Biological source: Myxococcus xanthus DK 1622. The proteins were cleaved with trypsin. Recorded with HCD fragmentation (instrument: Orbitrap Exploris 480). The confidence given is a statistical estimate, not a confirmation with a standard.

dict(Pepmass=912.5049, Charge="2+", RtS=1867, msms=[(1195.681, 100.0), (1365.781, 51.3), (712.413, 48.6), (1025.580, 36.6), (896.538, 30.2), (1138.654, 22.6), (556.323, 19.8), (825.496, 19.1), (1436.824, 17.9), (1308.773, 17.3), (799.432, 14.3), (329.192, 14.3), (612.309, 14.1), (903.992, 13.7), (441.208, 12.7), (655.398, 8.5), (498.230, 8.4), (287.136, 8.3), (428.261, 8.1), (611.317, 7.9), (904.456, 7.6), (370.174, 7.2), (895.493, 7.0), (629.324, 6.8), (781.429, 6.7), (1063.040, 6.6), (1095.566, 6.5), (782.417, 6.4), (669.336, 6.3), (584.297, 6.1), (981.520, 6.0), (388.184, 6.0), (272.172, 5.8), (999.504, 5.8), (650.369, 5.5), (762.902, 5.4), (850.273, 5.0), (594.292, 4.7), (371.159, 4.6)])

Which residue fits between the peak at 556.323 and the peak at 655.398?
Gap 99.075: valine (V), residue mass 99.068.

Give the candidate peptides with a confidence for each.
TANTAGLGLEALGVQVGPR
Assignment confidence: firm

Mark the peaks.
272.172 y2 | 287.136 b3 | 329.192 y3 | 370.174 b4-18 | 371.159 b4-17 | 388.184 b4 | 428.261 y4 | 441.208 b5-18 | 498.230 b6-18 | 556.323 y5 | 611.317 b7-18 | 612.309 b7-17 | 629.324 b7 | 655.398 y6 | 712.413 y7 | 781.429 b9-18 | 782.417 b9-17 | 799.432 b9 | 825.496 y8 | 896.538 y9 | 903.992 precursor-17^2 | 999.504 b11 | 1025.580 y10 | 1095.566 b12-17 | 1138.654 y11 | 1195.681 y12 | 1308.773 y13 | 1365.781 y14 | 1436.824 y15

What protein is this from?
Soluble pyridine nucleotide transhydrogenase (sthA, Q1D9P2), residues 273 to 291.

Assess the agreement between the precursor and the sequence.
The mass error is +2.8 ppm, as the calculated m/z is 912.5023.

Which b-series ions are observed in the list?
b3, b4, b7, b9 and b11.